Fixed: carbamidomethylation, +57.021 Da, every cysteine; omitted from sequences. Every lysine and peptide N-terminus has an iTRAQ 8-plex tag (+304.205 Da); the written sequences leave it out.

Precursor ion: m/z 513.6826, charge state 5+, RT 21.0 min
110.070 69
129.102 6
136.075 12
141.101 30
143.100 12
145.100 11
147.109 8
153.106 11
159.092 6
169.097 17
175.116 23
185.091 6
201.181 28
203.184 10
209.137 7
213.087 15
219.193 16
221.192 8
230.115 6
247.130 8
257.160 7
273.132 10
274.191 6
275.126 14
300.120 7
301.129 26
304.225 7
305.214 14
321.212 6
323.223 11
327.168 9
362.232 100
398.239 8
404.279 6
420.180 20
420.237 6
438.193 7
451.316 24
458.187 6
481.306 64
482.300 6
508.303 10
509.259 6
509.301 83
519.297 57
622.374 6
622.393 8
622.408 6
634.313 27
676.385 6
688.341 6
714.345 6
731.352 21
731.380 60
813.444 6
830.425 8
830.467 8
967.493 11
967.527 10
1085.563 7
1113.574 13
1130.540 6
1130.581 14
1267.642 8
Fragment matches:
immonium H 110.070
immonium Y 136.075
int(PA-CO) 141.101
int(PA) 169.097
y1 175.116
int(PD-CO) 185.091
int(PD) 213.087
int(ATG) 230.115
int(HH-CO) 247.130
y2-NH3 257.160
int(HY-CO) 273.132
y2 274.191
int(HH) 275.126
int(PDS) 300.120
int(HY) 301.129
cleaved tag 305.214
int(PATG) 327.168
b1 362.232
int(PDSSA) 458.187
a2 481.306
b2 509.301
y5 519.297
b3 622.393
y6 634.313
y7-NH3 714.345
y7 731.380
y8 830.425
y9 967.493
y10 1130.540
y11 1267.642
Candidate peptides:
1. GFLPATGVLHHYHVPDSSAVR (99%)
Modified residues: only the fixed ones
Chemical formula: C110[13C]7H178N33[15N]O31
Bonds covered: 12 of 20
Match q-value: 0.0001
Source protein: Methylcrotonoyl-CoA carboxylase subunit alpha (Ahy_A02g008765, A0A445EFE9)
Location: 398-418
Protein's organism: Arachis hypogaea
Precursor neutral mass: 2563.377 Da
Order not fixed by the main ion series: P4-H10, S17-A19

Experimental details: This sample is of Arachis hypogaea origin. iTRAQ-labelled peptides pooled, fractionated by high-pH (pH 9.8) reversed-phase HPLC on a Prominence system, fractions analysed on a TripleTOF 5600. The sample: run type: fraction series; material: shell; extract: high-pH reversed-phase peptide fraction; itraq channels: mixed treatment conditions. Protease: trypsin. What were the spectra measured on? TripleTOF 5600.